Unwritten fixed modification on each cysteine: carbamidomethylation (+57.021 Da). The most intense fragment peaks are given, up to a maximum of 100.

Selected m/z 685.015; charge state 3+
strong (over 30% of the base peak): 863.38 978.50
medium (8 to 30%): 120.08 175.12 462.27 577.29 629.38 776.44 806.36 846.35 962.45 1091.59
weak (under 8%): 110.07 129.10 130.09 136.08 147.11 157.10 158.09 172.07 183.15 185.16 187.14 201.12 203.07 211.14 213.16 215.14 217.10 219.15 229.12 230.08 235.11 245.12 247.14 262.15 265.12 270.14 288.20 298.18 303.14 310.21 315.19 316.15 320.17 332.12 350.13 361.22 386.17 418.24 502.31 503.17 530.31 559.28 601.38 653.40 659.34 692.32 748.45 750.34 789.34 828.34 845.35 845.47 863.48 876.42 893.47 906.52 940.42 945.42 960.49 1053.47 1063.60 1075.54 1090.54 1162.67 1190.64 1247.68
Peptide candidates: {"YRPIVFSDIVGNDDTVSR": "99%"}
PTMs: none; Elemental formula: C90H141N25O30; Calculated monoisotopic mass: 2052.0276 Da; Neutral mass: 2052.023 Da; Stretches of unproven order: Y1-R2, P3-I4
Fragment assignments: [(978.50, "b_8"), (863.38, "y_8"), (962.45, "y_9"), (120.08, "immonium F"), (629.38, "b_5"), (1091.59, "b_9"), (462.27, "y_4"), (577.29, "y_5"), (806.36, "y_7"), (776.44, "b_6"), (175.12, "y_1"), (846.35, "y_8-NH3"), (692.32, "y_6"), (262.15, "y_2"), (303.14, "b_2-NH3"), (320.17, "b_2"), (530.31, "b_4"), (601.38, "a_5"), (350.13, "internal FSD"), (332.12, "internal FSD-H2O"), (136.08, "immonium Y"), (960.49, "b_8-H2O"), (945.42, "y_9-NH3"), (361.22, "y_3"), (201.12, "internal TV"), (748.45, "a_6"), (211.14, "internal PI"), (183.15, "internal PI-CO"), (245.12, "y_2-NH3"), (1075.54, "y_10"), (129.10, "internal VG-CO"), (1063.60, "a_9"), (185.16, "internal IV-CO"), (203.07, "internal SD"), (310.21, "internal PIV"), (789.34, "y_7-NH3"), (502.31, "a_4"), (659.34, "internal PIVFSD"), (863.48, "b_7"), (315.19, "b_5²⁺"), (157.10, "internal VG"), (1190.64, "b_10"), (1162.67, "a_10"), (172.07, "internal GN"), (219.15, "internal VF-CO"), (247.14, "internal VF"), (158.09, "y_1-NH3"), (845.47, "b_7-H2O"), (217.10, "internal FS-H2O"), (316.15, "internal SDI"), (229.12, "internal DI"), (559.28, "y_5-H2O"), (235.11, "internal FS"), (230.08, "internal ND"), (1247.68, "b_11"), (213.16, "internal IV"), (386.17, "internal VGND")]

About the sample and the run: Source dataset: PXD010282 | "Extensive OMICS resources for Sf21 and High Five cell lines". Organisms in this study: Spodoptera frugiperda and Trichoplusia ni. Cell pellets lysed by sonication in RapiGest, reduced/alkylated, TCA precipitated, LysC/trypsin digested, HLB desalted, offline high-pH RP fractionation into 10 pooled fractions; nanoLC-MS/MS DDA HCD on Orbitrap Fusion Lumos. Conditions of this sample: strain: Sf21; material: cells; extract: tryptic peptides, high pH reversed-phase prefractionated; method: MaxQuant Andromeda peak list, HCD FTMS. The digest was prepared with trypsin. Charge deconvolution was applied to those fragments whose charge was readable.